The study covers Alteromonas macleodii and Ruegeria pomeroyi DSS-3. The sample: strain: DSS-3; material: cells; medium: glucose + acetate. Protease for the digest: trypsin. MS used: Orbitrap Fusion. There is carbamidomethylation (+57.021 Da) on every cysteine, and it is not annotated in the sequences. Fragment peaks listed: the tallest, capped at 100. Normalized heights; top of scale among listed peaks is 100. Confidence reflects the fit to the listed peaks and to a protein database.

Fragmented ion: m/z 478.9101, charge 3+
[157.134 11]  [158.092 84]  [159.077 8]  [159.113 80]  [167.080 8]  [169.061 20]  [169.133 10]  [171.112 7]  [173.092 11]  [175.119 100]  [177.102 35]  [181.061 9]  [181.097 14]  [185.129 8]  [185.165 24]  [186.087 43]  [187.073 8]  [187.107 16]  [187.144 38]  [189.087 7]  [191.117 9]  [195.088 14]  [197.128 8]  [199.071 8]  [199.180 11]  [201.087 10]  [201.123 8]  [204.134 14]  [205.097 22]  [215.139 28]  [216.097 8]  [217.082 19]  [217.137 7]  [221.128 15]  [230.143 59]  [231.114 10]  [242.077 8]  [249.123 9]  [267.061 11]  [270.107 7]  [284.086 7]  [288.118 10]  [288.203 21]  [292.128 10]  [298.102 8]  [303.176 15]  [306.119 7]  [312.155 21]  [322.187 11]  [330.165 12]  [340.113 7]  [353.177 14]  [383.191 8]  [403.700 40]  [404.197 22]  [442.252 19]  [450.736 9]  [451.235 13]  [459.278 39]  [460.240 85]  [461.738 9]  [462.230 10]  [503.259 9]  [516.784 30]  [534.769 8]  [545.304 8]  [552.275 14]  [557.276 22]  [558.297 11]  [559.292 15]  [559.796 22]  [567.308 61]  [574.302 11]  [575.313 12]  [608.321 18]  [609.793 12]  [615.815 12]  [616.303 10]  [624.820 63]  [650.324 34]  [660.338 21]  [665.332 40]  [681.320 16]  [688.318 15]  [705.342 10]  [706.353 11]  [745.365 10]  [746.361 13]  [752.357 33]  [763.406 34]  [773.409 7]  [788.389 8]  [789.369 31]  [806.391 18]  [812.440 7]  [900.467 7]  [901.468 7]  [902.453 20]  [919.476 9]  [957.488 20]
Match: SVYQGHLFVNDR
Conf.: 0.90
Elemental formula: C64H95N19O19; Calculated mass: 1433.7052 Da; Mass error: +2.3 ppm; Share of listed intensity explained: 23%; Cleavages seen: 7 of 11; Protein match: 3-oxo-tetronate kinase (SPO2561, Q5LQD1)
Annotation: 175.119 y1, 503.259 y4, 650.324 y5, 763.406 y6, 900.467 y7, 450.736 y7++, 957.488 y8, 187.107 b2, 158.092 y1-NH3, 534.769 y9-NH3++, 665.332 y11-H2O++, 159.113 a2, 901.468 y7 isotope
Probable co-eluting peptide: NADTILTMDAGRR, 3+, precursor 478.58. Ions: 186.087 b2, 459.278 y4, 574.302 y5, 705.342 y6, 806.391 y7, 919.476 y8